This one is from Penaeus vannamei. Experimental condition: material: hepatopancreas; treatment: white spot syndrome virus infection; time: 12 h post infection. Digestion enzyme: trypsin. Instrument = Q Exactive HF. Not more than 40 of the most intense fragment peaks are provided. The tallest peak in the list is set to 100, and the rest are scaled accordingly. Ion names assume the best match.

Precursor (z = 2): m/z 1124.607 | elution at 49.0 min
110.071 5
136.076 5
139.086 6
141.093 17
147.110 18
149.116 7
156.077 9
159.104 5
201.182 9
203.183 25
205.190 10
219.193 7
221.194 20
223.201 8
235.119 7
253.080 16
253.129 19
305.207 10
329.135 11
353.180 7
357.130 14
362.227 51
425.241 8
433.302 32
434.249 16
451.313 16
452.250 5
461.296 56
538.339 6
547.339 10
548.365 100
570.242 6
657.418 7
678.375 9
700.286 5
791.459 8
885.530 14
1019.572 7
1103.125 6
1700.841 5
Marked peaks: Imm-Y at 136.076, tag ion at 305.207, b1 at 362.227, a2 at 433.302, y1 at 451.313, b2 at 461.296, y2 at 548.365, b4 at 657.418, b6 at 885.530, b12 at 1700.841
Proposed peptide: (+304.21)-GVPVLDIC(+57.02)YTYDPK(+304.21)
Certainty: leaning, 80%
Other possibilities: -